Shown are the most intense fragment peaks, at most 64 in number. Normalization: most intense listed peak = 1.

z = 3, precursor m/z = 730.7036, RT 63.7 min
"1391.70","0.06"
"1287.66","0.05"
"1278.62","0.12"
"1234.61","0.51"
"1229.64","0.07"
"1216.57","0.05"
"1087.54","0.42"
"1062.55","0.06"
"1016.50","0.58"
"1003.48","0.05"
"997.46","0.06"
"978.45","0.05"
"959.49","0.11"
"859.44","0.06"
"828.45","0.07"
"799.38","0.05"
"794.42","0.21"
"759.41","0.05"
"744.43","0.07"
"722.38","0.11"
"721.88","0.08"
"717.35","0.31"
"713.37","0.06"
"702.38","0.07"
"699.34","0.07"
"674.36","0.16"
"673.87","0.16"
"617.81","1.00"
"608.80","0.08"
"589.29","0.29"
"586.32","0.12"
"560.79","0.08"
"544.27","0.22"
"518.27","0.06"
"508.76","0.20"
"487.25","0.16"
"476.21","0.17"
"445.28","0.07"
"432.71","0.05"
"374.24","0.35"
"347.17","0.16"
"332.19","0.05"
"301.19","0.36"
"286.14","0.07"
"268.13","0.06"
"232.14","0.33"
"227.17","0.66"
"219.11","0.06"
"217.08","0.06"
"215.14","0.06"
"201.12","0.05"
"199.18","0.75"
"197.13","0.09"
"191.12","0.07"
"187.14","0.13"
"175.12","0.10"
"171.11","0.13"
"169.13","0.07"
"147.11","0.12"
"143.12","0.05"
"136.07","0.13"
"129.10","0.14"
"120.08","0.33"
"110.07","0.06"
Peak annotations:
120.08	imm F
129.10	y1-H2O
143.12	a2
147.11	y1
171.11	b2
301.19	y3
487.25	y5
586.32	y6
589.29	y10(2+)
794.42	y14(2+)
799.38	b8
828.45	y7
1062.55	y9
1278.62	y11
1391.70	y12
First choice: IGSTDEPVITDSFK(gg)VGEPGK
Probability: 99%
Monoisotopic mass: 2189.0852 Da
Intensity explained: 21%
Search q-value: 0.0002
Observed mass: 2189.089 Da
Order not fixed by the main ion series: I1-G2, S3-E6, P7-V8, S12-F13, G16-E17, P18-G19

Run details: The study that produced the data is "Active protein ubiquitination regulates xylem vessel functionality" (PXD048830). The biological material was derived from Arabidopsis thaliana. Sample details: material: seedling; treatment: dexamethasone (DEX); dose: 10 uM; time: 6 h; medium: Murashige and Skoog medium; extract: ubiquitin remnant (K-ε-GG) peptide immunoprecipitation. The peptides result from digestion with trypsin. MS instrument: Q Exactive Plus | fragmentation: HCD.